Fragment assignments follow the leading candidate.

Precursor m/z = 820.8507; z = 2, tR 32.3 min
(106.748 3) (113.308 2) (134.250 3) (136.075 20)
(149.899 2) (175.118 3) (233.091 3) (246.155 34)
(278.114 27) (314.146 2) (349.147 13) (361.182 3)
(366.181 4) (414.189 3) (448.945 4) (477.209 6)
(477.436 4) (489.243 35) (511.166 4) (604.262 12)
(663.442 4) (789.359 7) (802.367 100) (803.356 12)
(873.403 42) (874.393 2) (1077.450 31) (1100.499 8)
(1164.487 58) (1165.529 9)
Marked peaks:
ion	m/z
Y immonium	136.075
y1	175.118
y2	246.155
b2	278.114
NAQ internal	314.146
b3	349.147
y3	361.182
b4	477.209
y5	489.243
y6	604.262
y8	802.367
y9	873.403
y11	1077.450
y12-64	1100.499
y12	1164.487
Proposed sequence: YNAQSGM(ox)APTN(deam)GADAR
Confidence: 0.98
Mass error: -1.7 ppm
Cleavages seen: 11 of 15
Source protein: RING-type E3 ubiquitin transferase (Kpc1, Q9VFC4)
Residues: 291-306
Measured neutral mass: 1639.687 Da
Order not fixed by the main ion series: Y1-N2, G6-M7, P9-T10, G12-A13

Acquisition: Organism: Drosophila melanogaster. Proteomic analysis of sperm isolated from seminal vesicles of Drosophila melanogaster males to expand the sperm proteome. Sperm came from 7-day-old virgin and mated males, about 300 males pooled per replicate, with two biological replicates per condition planned. The sample: strain: w1118; material: sperm from seminal vesicles; time: 7 days old; medium: cornmeal medium. Digestion was done with trypsin. The peptides were measured on Q Exactive.